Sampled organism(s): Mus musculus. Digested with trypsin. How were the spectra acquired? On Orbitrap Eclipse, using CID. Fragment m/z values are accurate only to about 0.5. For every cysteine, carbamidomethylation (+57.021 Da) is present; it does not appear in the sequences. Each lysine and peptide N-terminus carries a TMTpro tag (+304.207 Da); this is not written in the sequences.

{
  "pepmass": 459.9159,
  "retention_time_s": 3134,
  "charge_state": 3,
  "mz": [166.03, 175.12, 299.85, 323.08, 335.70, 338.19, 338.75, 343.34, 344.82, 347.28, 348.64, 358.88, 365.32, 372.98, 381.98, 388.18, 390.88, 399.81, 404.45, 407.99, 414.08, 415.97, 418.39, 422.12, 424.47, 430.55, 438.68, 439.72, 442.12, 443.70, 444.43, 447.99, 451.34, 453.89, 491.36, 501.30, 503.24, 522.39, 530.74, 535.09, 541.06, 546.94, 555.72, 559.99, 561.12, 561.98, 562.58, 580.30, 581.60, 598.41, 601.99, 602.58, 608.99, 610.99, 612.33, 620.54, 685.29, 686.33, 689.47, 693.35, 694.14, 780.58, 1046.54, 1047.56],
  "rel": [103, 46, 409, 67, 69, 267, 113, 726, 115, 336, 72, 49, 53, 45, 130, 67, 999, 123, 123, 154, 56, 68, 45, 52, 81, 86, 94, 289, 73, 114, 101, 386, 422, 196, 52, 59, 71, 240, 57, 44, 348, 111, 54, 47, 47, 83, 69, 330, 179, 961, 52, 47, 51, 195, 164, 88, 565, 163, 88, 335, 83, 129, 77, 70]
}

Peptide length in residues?
Its length is 9 residues.

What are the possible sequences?
SSTISPYYR
Match probability: 99%

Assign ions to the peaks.
y1 175.12
y2 338.19
y3 501.30
y4 598.41
y4^2 299.85
y5 685.29
y5^2 343.34
y6^2 399.81
b3 580.30
b4 693.35
b4^2 347.28
b5 780.58
b5^2 390.88
b6^2 439.72
b5-18^2 381.98
a2 451.34
parent-18^3 453.89
y5 M+1 686.33

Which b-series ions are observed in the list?
b3, b4, b5 and b6.